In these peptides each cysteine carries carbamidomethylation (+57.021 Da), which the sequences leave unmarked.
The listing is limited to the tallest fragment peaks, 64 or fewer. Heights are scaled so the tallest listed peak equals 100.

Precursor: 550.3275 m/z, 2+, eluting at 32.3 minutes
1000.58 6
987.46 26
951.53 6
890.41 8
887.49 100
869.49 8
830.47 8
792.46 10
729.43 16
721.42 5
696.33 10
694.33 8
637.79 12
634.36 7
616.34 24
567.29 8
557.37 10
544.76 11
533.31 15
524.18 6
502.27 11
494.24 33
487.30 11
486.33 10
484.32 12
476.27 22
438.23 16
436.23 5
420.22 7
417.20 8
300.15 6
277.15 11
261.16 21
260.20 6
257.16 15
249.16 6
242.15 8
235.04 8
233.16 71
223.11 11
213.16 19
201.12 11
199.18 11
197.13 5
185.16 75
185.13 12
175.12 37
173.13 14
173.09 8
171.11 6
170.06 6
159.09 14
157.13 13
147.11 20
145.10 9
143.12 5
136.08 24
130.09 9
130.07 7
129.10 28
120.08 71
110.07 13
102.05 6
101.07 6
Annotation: 887.49: y8+, 185.16: a2+, 175.12: y1+, 616.34: y5+, 213.16: b2+, 729.43: y6+, 487.30: y4+, 830.47: y7+, 869.49: y8-H2O+, 1000.58: y9+, 102.05: imm E, 101.07: imm Q
Peptide call: VIGTIEAIQR (confidence 99%)
Modifications: none
Chemical formula: C48H86N14O15
Theoretical neutral mass: 1098.6397 Da
Precursor mass error: +0.7 ppm
Share of listed intensity explained: 31%
Cleavages seen: 7 of 9
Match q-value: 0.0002
Neutral mass: 1098.640 Da
Stretches of unproven order: A7-Q9

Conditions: The peptides come from proteins digested with trypsin. MS/MS on Orbitrap Exploris 480, fragmentation by HCD.